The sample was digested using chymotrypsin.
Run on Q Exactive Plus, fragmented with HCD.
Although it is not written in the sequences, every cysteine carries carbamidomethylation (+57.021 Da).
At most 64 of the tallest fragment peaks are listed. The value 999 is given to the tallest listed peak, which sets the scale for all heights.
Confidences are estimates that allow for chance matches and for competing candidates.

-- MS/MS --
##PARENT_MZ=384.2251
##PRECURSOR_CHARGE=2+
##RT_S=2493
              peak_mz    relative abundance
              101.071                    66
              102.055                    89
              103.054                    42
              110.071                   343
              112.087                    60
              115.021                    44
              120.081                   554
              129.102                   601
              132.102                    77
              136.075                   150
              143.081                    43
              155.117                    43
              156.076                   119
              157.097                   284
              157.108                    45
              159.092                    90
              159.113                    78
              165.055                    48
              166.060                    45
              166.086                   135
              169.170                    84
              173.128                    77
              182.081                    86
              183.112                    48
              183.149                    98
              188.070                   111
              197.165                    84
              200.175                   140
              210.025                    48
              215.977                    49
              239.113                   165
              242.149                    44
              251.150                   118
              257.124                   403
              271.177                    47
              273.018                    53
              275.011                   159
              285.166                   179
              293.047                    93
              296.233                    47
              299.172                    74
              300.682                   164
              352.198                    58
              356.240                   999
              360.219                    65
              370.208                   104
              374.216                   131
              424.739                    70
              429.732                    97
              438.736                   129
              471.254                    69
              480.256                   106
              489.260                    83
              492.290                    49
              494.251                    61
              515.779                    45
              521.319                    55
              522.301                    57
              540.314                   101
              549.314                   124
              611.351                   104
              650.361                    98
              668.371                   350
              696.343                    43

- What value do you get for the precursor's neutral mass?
  With 1.00728 as the proton mass, (m/z − 1.00728) × 2 = 766.436 Da.

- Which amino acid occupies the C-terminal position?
  Threonine, symbol T.

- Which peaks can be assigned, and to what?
  102.055 is y_1-H2O+; 110.071 is immonium H; 129.102 is a_2+; 157.097 is b_2+; 239.113 is y_2-H2O+; 242.149 is y_4++; 257.124 is y_2+; 299.172 is int. GAGI; 352.198 is y_3-H2O+; 370.208 is y_3+; 522.301 is y_5-H2O+; 540.314 is y_5+; 611.351 is y_6+; 650.361 is y_7-H2O+; 668.371 is y_7+

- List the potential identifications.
  VGAGIIHT (99%)

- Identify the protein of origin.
  AP-2 complex subunit alpha-2 (AP2A2, O94973), residues 889 to 896.

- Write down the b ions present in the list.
  b2.

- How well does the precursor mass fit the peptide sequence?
  That is an error of +2.5 ppm, since the calculated m/z is 384.2241.